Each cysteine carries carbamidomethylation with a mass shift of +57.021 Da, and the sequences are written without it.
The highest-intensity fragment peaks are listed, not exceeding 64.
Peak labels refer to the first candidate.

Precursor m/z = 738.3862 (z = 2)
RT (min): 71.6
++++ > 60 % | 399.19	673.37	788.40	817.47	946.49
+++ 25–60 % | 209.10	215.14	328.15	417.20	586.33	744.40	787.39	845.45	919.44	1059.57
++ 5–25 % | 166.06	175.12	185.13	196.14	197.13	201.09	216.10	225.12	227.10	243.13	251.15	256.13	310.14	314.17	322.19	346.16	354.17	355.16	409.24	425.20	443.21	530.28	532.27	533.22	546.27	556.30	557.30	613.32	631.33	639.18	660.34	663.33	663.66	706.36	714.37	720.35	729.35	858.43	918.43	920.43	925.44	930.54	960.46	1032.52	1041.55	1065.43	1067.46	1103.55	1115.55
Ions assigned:
m/z 175.12: y1 +R
m/z 586.33: y5
m/z 673.37: y6 +S
m/z 744.40: y7 +A
m/z 845.45: y8 +T
m/z 946.49: y9 +T
m/z 1059.57: y10 +L
m/z 346.16: b3 +(+42.01)-TTT
m/z 417.20: b4 +A
m/z 530.28: b5 +L
m/z 631.33: b6 +T
m/z 557.30: y11-17(2+)
m/z 227.10: b2-18
m/z 328.15: b3-18
m/z 399.19: b4-18
m/z 613.32: b6-18
m/z 714.37: b7-18
m/z 185.13: internal AL
m/z 197.13: internal LT-18
m/z 215.14: internal LT
m/z 216.10: internal SQ
m/z 256.13: internal ASP
Assignment: (+42.01)-TTTALTTASPSQVR 0.99
Modifications: acetylation on the N-terminus; Calculated mass: 1474.7627 Da; Error: -3.3 ppm; Bond coverage: 8 of 13; Protein match: Ferritin heavy chain (FTH1, P29389); Order taken from the database: T1-T3, P10-V13

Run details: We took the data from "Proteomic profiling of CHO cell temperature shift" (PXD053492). The sample material stems from Cricetulus griseus. Experimental condition: strain: CHO-K1 (monoclonal antibody producing); material: cells; medium: SFM-II; treatment: temperature shift to 31 °C. Protease: trypsin. The mass spectrometer used was Orbitrap Eclipse, with HCD as the fragmentation method.